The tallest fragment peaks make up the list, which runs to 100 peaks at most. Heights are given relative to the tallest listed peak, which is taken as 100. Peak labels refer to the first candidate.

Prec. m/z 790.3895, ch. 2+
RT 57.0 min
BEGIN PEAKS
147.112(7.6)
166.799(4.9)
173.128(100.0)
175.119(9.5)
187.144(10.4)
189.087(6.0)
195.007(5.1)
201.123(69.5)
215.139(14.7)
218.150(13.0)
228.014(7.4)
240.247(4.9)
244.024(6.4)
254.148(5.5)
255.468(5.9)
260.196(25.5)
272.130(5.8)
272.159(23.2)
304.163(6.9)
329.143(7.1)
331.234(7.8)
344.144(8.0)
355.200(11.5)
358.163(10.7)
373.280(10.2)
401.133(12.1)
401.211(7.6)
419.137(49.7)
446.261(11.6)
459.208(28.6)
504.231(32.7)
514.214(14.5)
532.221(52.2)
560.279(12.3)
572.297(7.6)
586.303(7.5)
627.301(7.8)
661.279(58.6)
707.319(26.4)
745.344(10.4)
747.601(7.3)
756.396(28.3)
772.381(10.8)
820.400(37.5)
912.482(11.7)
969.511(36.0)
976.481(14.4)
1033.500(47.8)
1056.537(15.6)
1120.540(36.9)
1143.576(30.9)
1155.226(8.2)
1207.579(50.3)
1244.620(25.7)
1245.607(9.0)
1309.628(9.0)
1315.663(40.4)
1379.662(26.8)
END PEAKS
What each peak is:
- 175.119: y1
- 304.163: y2
- 560.279: y4
- 707.319: y5
- 820.400: y6
- 976.481: y8
- 1033.500: y9
- 1120.540: y10
- 1207.579: y11
- 1379.662: y13
- 201.123: b2
- 272.159: b3
- 756.396: y6-CH4SO
- 969.511: y9-CH4SO
- 1056.537: y10-CH4SO
- 1143.576: y11-CH4SO
- 1244.620: y12-CH4SO
- 1315.663: y13-CH4SO
- 254.148: b3-H2O
- 355.200: b4-H2O
- 173.128: a2
- 189.087: int TS
Candidates:
* TVATSSGGVLM[Oxidation]QQER | 0.99
PTMs: oxidation on M11
Molecular formula: C63H110N20O25S
Theoretical neutral mass: 1578.7672 Da
Precursor error: -1.7 ppm
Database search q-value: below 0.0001
Observed mass: 1578.764 Da
Order not fixed by the main ion series: T1-V2, G8-V9

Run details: The sample: organism: Bdellovibrio bacteriovorus; material: cells; extract: whole cell extract; method: Q Exactive, HCD, 120 min gradient. Proteolysis: trypsin. The method of fragmentation was HCD.